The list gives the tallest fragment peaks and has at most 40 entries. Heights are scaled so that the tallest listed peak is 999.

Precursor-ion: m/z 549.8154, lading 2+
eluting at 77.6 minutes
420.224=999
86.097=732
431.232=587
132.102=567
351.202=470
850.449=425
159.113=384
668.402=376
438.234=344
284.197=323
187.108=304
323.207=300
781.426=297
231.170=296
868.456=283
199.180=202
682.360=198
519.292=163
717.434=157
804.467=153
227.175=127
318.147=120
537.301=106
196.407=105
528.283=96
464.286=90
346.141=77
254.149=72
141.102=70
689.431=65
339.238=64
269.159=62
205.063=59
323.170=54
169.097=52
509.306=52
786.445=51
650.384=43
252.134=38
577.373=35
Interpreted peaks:
86.097	imm. L/I
132.102	y1
159.113	int VS-CO
169.097	int VS-H2O
187.108	int VS
199.180	a2
205.063	int GM[Oxidation]
227.175	b2
231.170	y2
252.134	int PPG
254.149	int PGV
284.197	b3
318.147	int LGM[Oxidation]
351.202	int PPGV
431.232	b4
438.234	int PPGVS
464.286	b5-CH4SO
528.283	b5
537.301	int PPGVSV
650.384	y7-H2O
668.402	y7
682.360	b7
781.426	b8
850.449	b9-H2O
868.456	b9
ID: LLGM[Oxidation]PPGVSVL, very high
Modifications: oxidation on M4
Theoretical neutral mass: 1097.6155 Da
Share of listed intensity explained: 73%
Bond coverage: 8 of 10
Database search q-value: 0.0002
Protein match: Linoleate diol synthase (SMACR_09193, A0A8S9A3N1)
Protein positions: 302-312
Organism: Sordaria macrospora
Observed mass: 1097.616 Da
Peptide ends: one end was not made by the enzyme

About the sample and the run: Sampled organism(s): Sordaria macrospora. Sample details: strain: R19027 (wild type); genotype: wild type; genome: PRJNA391581; material: mycelium; time: 7 days; medium: BMM liquid medium; method: trypsin digestion, pH 8. Digestion of the proteins employed trypsin.